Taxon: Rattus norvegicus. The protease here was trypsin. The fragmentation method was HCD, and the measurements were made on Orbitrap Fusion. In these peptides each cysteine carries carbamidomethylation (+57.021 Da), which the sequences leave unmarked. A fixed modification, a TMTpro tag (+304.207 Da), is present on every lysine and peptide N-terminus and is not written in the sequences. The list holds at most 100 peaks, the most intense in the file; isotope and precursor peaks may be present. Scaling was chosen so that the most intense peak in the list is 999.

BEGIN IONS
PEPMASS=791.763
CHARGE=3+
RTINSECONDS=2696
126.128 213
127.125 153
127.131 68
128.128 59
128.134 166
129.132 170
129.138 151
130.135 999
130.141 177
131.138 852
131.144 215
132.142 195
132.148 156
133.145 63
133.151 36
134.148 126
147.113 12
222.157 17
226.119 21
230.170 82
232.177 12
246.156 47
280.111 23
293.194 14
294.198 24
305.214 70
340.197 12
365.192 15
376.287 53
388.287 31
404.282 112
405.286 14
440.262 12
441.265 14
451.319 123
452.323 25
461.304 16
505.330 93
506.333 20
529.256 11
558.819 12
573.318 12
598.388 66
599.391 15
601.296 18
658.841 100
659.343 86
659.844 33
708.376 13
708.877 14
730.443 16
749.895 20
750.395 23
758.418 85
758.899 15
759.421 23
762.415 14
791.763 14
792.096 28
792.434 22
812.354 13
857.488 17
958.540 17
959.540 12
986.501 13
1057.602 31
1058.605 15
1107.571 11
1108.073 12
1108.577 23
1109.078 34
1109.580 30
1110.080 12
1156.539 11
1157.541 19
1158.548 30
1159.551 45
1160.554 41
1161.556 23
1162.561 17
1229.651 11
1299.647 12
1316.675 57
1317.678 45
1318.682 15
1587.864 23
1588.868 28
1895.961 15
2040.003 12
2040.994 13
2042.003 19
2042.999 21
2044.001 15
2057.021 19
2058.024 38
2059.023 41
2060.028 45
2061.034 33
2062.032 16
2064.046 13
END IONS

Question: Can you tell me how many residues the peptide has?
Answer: Number of residues: 15.

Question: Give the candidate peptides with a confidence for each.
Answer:
1) VTPQREEGDVTVCFK 0.99

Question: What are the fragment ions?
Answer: reporter at 130.135; reporter at 131.138; reporter at 131.144; reporter at 126.128; reporter at 132.142; reporter at 130.141; reporter at 129.132; reporter at 128.134; reporter at 132.148; reporter at 127.125; reporter at 129.138; reporter at 134.148; y1 at 451.319; b1 at 404.282; b9^2 at 658.841; b2 at 505.330; b9^2 iso1 at 659.343; y3 at 758.418; tag ion at 305.214; reporter at 127.131; y2 at 598.388; reporter at 133.145; reporter at 128.128; b9 at 1316.675; a1 at 376.287; b9 iso1 at 1317.678; reporter at 133.151; b9^2 iso2 at 659.844; y6 at 1057.602; p^3 iso1 at 792.096; y1 iso1 at 452.323; b11-H2O^2 iso1 at 750.395; y3 iso1 at 759.421; p^3 iso2 at 792.434; int(PQ) at 226.119; b11-H2O^2 at 749.895; b2 iso1 at 506.333; y4 at 857.488; y5 at 958.540; b4 at 730.443; b9 iso2 at 1318.682; y2 iso1 at 599.391; b11^2 at 758.899; y6 iso1 at 1058.605; b10^2 iso1 at 708.877; p^3 at 791.763; b1 iso1 at 405.286; b10^2 at 708.376; b9-NH3 at 1299.647; y5 iso1 at 959.540; y8 at 1229.651

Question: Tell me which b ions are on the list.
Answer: b1, b2, b4, b9, b10 and b11.

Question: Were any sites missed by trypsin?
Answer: The sequence shows 1: after R5.

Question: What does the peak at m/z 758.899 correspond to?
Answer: m/z 758.899 is due to b11^2, that is, the first 11 residues (VTPQREEGDVT), charge 2+.

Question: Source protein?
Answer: Dynactin subunit 4 (Dctn4, Q9QUR2), residues 413 to 427.